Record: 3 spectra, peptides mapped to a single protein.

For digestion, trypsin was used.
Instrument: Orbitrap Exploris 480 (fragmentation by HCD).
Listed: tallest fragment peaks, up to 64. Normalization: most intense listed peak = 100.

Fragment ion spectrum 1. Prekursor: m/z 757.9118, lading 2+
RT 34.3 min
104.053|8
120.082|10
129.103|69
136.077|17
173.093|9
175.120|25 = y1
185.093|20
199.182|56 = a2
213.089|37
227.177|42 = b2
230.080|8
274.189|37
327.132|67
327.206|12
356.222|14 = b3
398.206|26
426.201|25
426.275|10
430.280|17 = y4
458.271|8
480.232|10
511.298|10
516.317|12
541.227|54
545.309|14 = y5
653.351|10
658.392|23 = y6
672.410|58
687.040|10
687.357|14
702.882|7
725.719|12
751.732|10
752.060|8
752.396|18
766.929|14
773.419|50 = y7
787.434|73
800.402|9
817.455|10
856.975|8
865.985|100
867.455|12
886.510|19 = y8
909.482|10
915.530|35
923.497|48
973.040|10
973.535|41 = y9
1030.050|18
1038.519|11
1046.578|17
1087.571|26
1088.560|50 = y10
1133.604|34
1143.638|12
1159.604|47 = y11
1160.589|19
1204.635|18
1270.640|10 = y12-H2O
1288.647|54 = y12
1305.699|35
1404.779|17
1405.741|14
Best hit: LLEADSLDIDALAR (near certain, 99%)

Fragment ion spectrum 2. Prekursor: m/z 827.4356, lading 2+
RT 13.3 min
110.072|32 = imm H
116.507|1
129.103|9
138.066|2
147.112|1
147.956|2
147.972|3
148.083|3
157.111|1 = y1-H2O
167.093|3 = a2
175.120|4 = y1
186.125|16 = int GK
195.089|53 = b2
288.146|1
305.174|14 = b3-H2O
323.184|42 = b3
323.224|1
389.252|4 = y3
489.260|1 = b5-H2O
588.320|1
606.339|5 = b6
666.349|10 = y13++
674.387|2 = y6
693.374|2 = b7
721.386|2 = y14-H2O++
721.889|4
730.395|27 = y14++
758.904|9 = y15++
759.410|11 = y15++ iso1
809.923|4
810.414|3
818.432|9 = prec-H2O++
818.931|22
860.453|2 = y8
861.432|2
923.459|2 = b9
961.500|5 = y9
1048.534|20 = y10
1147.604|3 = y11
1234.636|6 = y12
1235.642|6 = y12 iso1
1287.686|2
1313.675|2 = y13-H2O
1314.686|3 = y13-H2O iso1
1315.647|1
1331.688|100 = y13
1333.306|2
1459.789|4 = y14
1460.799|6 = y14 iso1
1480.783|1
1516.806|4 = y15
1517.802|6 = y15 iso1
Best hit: HGKPSVSTEGGVETLR (near certain, 99%)

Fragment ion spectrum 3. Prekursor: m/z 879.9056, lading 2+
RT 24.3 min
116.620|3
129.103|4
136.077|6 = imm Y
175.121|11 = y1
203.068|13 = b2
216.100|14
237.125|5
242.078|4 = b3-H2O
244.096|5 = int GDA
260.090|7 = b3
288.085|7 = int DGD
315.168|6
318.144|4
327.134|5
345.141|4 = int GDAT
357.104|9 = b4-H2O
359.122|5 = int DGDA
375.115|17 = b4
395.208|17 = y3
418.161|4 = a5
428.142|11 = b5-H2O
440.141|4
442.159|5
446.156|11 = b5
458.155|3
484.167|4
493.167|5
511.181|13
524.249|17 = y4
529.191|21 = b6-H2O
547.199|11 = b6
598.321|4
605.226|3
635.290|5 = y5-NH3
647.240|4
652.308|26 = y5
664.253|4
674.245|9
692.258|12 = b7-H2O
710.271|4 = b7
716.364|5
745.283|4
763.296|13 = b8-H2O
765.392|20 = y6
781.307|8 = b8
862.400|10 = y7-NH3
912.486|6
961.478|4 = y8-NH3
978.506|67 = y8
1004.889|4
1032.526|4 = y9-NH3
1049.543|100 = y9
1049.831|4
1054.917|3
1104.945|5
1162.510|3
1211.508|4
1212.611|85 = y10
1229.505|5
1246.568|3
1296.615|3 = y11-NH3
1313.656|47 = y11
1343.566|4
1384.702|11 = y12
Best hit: SDGDATYAVNLQEGYR (near certain, 99%)

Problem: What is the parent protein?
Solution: Uncharacterized protein (C3Y92_02555, A0A4P6HGT0, Solidesulfovibrio carbinolicus).

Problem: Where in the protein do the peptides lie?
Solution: SDGDATYAVNLQEGYR (48-63), HGKPSVSTEGGVETLR (104-119), LLEADSLDIDALAR (154-167).

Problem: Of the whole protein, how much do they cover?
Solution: Sequence coverage is 22% (46 of 206 residues).